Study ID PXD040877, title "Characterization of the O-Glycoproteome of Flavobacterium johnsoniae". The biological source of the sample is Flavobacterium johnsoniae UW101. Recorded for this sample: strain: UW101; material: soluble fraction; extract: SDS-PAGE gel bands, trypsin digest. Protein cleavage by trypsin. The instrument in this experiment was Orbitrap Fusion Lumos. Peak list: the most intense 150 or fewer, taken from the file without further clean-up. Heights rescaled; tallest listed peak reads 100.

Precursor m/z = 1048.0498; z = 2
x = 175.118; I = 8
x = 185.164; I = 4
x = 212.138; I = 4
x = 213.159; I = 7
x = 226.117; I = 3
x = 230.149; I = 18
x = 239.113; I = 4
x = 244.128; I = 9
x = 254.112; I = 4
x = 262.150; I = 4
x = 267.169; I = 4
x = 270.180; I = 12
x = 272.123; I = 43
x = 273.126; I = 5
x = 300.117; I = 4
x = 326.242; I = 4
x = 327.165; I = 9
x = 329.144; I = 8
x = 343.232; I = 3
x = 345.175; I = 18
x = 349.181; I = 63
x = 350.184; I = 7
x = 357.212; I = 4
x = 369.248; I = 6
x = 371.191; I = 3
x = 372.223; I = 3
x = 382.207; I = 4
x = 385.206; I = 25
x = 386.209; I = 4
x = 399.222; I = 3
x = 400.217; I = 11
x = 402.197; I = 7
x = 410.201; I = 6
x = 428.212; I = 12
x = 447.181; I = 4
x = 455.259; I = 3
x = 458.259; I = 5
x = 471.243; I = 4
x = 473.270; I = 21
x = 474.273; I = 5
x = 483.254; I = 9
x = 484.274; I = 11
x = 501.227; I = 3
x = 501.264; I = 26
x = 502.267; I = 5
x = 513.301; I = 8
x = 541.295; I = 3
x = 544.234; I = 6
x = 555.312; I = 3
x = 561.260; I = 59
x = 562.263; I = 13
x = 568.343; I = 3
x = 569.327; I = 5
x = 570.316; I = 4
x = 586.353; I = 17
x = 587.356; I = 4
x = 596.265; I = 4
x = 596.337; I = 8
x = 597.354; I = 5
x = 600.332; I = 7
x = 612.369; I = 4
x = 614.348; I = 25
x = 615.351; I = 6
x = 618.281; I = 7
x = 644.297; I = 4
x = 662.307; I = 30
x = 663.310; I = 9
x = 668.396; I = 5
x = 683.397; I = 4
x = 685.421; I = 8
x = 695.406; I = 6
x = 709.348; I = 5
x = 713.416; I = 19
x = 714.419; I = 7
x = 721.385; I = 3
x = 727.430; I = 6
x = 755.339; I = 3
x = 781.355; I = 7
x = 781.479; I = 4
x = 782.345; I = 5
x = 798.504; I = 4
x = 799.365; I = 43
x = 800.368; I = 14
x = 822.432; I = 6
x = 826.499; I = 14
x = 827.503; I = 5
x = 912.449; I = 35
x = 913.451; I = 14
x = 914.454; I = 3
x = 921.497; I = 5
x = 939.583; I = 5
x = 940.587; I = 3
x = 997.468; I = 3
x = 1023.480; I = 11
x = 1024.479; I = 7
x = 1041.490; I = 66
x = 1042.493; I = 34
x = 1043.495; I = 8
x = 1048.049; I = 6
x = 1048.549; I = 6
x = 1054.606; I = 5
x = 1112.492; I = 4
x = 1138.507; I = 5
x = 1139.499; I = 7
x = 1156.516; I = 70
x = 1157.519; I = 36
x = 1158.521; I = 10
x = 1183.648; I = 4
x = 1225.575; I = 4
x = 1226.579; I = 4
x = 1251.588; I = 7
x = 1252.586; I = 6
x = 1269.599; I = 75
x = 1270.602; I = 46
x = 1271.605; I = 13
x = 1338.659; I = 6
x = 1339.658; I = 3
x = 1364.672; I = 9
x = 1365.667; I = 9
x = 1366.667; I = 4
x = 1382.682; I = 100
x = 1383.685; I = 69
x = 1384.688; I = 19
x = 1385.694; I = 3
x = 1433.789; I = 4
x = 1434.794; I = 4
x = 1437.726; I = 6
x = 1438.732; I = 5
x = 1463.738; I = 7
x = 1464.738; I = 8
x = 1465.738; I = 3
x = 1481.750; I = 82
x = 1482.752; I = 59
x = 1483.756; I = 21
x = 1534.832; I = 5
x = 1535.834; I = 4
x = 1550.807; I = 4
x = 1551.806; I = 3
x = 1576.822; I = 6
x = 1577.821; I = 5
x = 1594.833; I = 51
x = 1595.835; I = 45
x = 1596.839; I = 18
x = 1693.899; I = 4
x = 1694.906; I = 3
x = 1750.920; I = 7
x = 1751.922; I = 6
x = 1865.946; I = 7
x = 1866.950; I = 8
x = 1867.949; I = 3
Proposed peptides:
* TKDGVIVLIDEIHTPDSSR: 0.99
Formula: C90H151N25O32 | Theoretical neutral mass: 2094.0957 Da | Precursor mass error: -5.1 ppm | Share of listed intensity explained: 89% | Bonds covered: 16 of 18 | From protein: Phosphoribosylaminoimidazole-succinocarboxamide synthase (purC, A5FGB9) | Residues: 207-225 | Taxon: Flavobacterium johnsoniae | Order not fixed by the main ion series: T1-K2, P15-D16
Identified fragments:
mz,ion
1382.682,y12
1481.750,y13
1269.599,y11
1156.516,y10
1383.685,y12 13C
1041.490,y9
349.181,y3
1482.752,y13 13C
561.260,y5
1594.833,y14
1270.602,y11 13C
1595.835,y14 13C
272.123,internal DGV
799.365,y7
1157.519,y10 13C
912.449,y8
1042.493,y9 13C
662.307,y6
501.264,b5
385.206,internal DGVI
614.348,b6
473.270,a5
1483.756,y13 13C2
713.416,b7
1384.688,y12 13C2
345.175,b3
230.149,b2
1596.839,y14 13C2
586.353,a6
826.499,b8
800.368,y7 13C
913.451,y8 13C
1271.605,y11 13C2
562.263,y5 13C
270.180,internal GVI
1023.480,y9-H2O
400.217,internal KDGV
1158.521,y10 13C2
1364.672,y12-H2O
327.165,b3-H2O
663.310,y6 13C
1365.667,y12-H2O 13C
483.254,b5-H2O
244.128,internal KD
1464.738,y13-NH3
685.421,a7
596.337,b6-H2O
1043.495,y9 13C2
175.118,y1
1866.950,y17 13C
213.159,internal VI
1865.946,y17
714.419,b7 13C
781.355,y7-H2O
1139.499,y10-NH3
1463.738,y13-H2O
1251.588,y11-H2O
402.197,b4
1750.920,y16
1024.479,y9-H2O 13C
350.184,y3 13C
1048.549,precursor²⁺ 13C
1751.922,y16 13C
544.234,y5-NH3
1576.822,y14-H2O
1048.049,precursor²⁺
1252.586,y11-H2O 13C
695.406,b7-H2O
615.351,b6 13C
369.248,internal GVIV
939.583,b9
1138.507,y10-H2O
827.503,b8 13C
502.267,b5 13C
474.273,a5 13C
1577.821,y14-H2O 13C
1054.606,b10
273.126,internal DGV 13C
782.345,y7-NH3
1534.832,b14
1366.667,y12-H2O 13C2
386.209,internal DGVI 13C
587.356,a6 13C
1183.648,b11
1433.789,b13
798.504,a8
471.243,internal LIDE
212.138,b2-H2O
1535.834,b14 13C
1434.794,b13 13C
300.117,internal PDS
185.164,internal VI-CO
1693.899,y15
239.113,internal HT
262.150,y2
447.181,y4-NH3
326.242,internal IVL
644.297,y6-H2O
1867.949,y17 13C2
1465.738,y13-NH3 13C
1694.906,y15 13C
914.454,y8 13C2
940.587,b9 13C
1385.694,y12 13C3